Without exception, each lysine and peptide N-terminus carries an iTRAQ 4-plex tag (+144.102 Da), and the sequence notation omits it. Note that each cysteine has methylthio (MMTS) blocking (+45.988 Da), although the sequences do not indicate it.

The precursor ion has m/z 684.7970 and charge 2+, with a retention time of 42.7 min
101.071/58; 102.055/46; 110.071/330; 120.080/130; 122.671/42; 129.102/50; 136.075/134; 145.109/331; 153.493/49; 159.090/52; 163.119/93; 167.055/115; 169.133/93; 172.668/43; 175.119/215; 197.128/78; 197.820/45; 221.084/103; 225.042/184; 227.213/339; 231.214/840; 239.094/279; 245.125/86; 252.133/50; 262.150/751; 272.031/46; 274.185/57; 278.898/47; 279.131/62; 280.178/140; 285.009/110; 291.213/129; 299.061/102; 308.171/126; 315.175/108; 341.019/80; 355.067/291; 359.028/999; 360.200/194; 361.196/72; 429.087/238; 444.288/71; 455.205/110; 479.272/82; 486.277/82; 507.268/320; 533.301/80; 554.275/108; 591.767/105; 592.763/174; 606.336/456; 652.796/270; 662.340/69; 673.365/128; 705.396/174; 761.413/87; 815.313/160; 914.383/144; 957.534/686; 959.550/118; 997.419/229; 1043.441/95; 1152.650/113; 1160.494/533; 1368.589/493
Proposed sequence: YM(ox)VFACADSR [very high]
Calculated mass: 1367.5794 Da | Precursor mass error: +0.0 ppm | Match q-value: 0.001 | Measured neutral mass: 1367.579 Da
What each peak is: [(175.119, "y(1)"), (262.150, "y(2)"), (815.313, "y(7)"), (914.383, "y(8)"), (308.171, "b(1)"), (455.205, "b(2)"), (554.275, "b(3)"), (245.125, "y(2)-17"), (997.419, "y(9)-64"), (1043.441, "b(8)-64"), (280.178, "a(1)"), (652.796, "precursor-64^2"), (1368.589, "precursor"), (120.080, "imm. F"), (136.075, "imm. Y"), (145.109, "cleaved tag")]
Probably mixed in: GSAFVVPPGHPVVEIASSR (3+, m/z 684.05): b(3) 360.200, b(4) 507.268, y(5) 533.301, b(5) 606.336, y(6) 662.340, y(7) 761.413, y(9) 957.534

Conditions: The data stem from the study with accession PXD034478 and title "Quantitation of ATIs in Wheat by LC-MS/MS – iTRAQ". The study's record names Triticum aestivum and Triticum turgidum subsp. durum. Conditions of this sample: material: wholemeal flour (grain); extract: total extractable protein (50% 1-propanol, Tris-HCl, DTT), tryptic peptides; itraq mix: control cultivar (114, 116) and ATI-silenced line (115, 117). Protein cleavage by trypsin. These spectra were measured on Q Exactive HF.